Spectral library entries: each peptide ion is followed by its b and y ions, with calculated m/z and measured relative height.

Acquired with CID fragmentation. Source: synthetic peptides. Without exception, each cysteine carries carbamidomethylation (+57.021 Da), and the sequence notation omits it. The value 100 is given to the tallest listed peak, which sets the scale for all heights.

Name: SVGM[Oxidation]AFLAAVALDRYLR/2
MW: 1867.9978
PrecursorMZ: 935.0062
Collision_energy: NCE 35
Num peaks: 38
288.2030 2 y2+
391.1646 1 b4+
451.2664 18 y3+
462.2017 1 b5+
503.2956 2 y8++
538.8142 2 y9++
574.3328 6 y10++
607.3674 100 y4+
609.2701 3 b6+
630.8748 4 y11++
704.4090 10 y12++
709.8766 1 b14++
722.3542 5 b7+
722.3944 5 y5+
739.9276 11 y13++
791.4083 5 b15++
793.3913 3 b8+
813.4453 2 y14++
835.4785 2 y6+
841.9560 6 y15++
847.9504 6 b16++
864.4284 5 b9+
891.4902 13 y16++
906.5156 16 y7+
963.4968 4 b10+
1005.5840 3 y8+
1034.5339 4 b11+
1076.6211 4 y9+
1147.6180 4 b12+
1147.6582 4 y10+
1260.7423 2 y11+
1262.6449 14 b13+
1407.8107 1 y12+
1418.7461 2 b14+
1478.8478 1 y13+
1581.8093 2 b15+
1625.8832 1 y14+
1694.8934 9 b16+

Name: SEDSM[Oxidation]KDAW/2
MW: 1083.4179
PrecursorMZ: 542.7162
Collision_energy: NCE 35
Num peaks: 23
205.0972 34 y1+
217.0819 19 b2+
260.1317 1 y4++
276.1343 6 y2+
332.1089 8 b3+
333.6494 1 y5++
347.6393 1 b6++
377.1654 1 y6++
391.1612 1 y3+
405.1527 1 b7++
419.1409 3 b4+
434.6789 5 y7++
440.6713 6 b8++
499.2002 2 y8++
519.2562 20 y4+
566.1763 3 b5+
666.2916 6 y5+
694.2712 3 b6+
753.3236 13 y6+
809.2982 11 b7+
868.3505 50 y7+
880.3353 100 b8+
997.3931 1 y8+

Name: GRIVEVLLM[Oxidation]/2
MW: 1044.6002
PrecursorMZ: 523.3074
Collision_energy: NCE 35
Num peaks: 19
166.0532 33 y1+
214.1299 1 b2+
278.1661 1 b5++
279.1373 54 y2+
327.2139 1 b3+
384.2423 4 b7++
392.2214 51 y3+
426.2823 14 b4+
440.7844 23 b8++
491.2898 18 y4+
494.7966 1 y8++
555.3250 14 b5+
620.3324 8 y5+
654.3933 63 b6+
719.4008 1 y6+
767.4774 74 b7+
832.4849 1 y7+
880.5615 100 b8+
988.5859 1 y8+

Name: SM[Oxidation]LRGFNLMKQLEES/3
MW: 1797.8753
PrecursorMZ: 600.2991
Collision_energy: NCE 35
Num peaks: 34
235.0747 4 b2+
235.0925 4 y2+
281.1443 1 b5++
348.1588 1 b3+
364.1351 4 y3+
367.1900 1 y6++
411.7000 4 b7++
432.7102 2 y7++
468.2420 16 b8++
477.2191 3 y4+
489.2522 2 y8++
504.2599 2 b4+
533.7623 17 b9++
546.2737 1 y9++
561.2814 1 b5+
605.2777 1 y5+
619.8079 1 y10++
648.3187 1 y11++
661.8391 6 b11++
708.3497 2 b6+
718.3810 40 b12++
726.3692 2 y12++
733.3727 9 y6+
782.9023 100 b13++
782.9113 100 y13++
822.3927 4 b7+
847.4236 99 b14++
856.4290 1 y14++
864.4131 7 y7+
935.4767 4 b8+
977.4972 1 y8+
1066.5172 6 b9+
1091.5402 1 y9+
1194.6122 1 b10+

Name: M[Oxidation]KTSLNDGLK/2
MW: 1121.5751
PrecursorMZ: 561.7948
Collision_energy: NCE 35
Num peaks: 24
260.1969 1 y2+
273.6477 1 y5++
276.1376 33 b2+
289.1544 1 b5++
317.2183 29 y3+
330.1898 1 y6++
346.1758 1 b6++
377.1853 9 b3+
403.6893 1 b7++
424.2296 2 y8++
432.2000 4 b8++
432.2453 4 y4+
464.2173 2 b4+
488.2771 5 y9++
546.2882 12 y5+
577.3014 2 b5+
659.3723 10 y6+
691.3444 2 b6+
746.4043 44 y7+
806.3713 26 b7+
847.4520 100 y8+
863.3928 3 b8+
975.5469 4 y9+
976.4768 13 b9+

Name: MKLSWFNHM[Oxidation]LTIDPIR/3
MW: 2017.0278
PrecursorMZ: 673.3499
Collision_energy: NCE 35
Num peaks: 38
260.1427 10 b2+
288.2030 1 y2+
307.1870 1 y5++
373.2268 12 b3+
385.2558 56 y3+
397.2069 1 b6++
414.2529 4 y7++
454.2284 1 b7++
460.2588 4 b4+
487.7706 4 y8++
500.2827 10 y4+
522.7578 6 b8++
556.3000 8 y9++
596.2755 23 b9++
613.3215 18 y10++
613.3668 18 y5+
646.3381 36 b5+
652.8176 43 b10++
686.8557 10 y11++
703.3414 12 b11++
714.4145 20 y6+
779.8954 9 y12++
793.4066 5 b6+
817.3969 79 b13++
823.4114 38 y13++
827.4985 18 y7+
879.9534 100 y14++
907.4495 4 b7+
922.4653 6 b15++
944.0009 6 y15++
974.5339 7 y8+
1044.5084 5 b8+
1111.5929 1 y9+
1191.5438 1 b9+
1225.6357 1 y10+
1518.7596 1 b12+
1558.7834 1 y12+
1633.7865 1 b13+

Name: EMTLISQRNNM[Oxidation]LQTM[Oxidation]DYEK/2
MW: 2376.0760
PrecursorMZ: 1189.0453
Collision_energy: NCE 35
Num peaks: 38
362.1380 5 b3+
439.2187 100 y3+
475.2221 12 b4+
537.2740 5 b9++
554.2457 31 y4+
588.3062 6 b5+
594.2955 3 b10++
652.7785 4 y10++
675.3382 3 b6+
701.2811 22 y5+
724.3552 3 b12++
787.8505 4 y12++
788.3845 4 b13++
802.3287 46 y6+
803.3968 17 b7+
838.9084 9 b14++
895.3958 25 y14++
912.4261 13 b15++
930.3873 15 y7+
951.9379 17 y15++
959.4979 33 b8+
969.9395 14 b16++
1008.4799 14 y16++
1043.4714 20 y8+
1051.4712 19 b17++
1059.0037 33 y17++
1073.5408 39 b9+
1304.5497 12 y10+
1334.6191 30 b11+
1418.5927 12 y11+
1447.7032 55 b12+
1574.6937 12 y12+
1575.7617 87 b13+
1676.8094 24 b14+
1789.7843 30 y14+
1823.8448 15 b15+
1902.8684 2 y15+
1938.8718 70 b16+

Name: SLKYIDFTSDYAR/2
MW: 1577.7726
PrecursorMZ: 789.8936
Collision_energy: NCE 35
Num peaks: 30
246.1561 1 y2+
329.2183 9 b3+
360.7000 1 b6++
409.2194 26 y3+
430.2009 2 y7++
434.2342 1 b7++
484.7580 1 b8++
492.2816 48 b4+
524.2463 6 y4+
528.2740 1 b9++
544.2563 3 y9++
585.7875 2 b10++
605.3657 38 b5+
611.2784 22 y5+
667.3192 5 b11++
689.8355 100 y11++
712.3260 34 y6+
720.3926 50 b6+
746.3776 18 y12++
859.3945 88 y7+
867.4611 13 b7+
968.5088 9 b8+
974.4214 100 y8+
1055.5408 2 b9+
1087.5055 99 y9+
1170.5677 18 b10+
1250.5688 95 y10+
1333.6311 2 b11+
1378.6637 3 y11+
1404.6682 3 b12+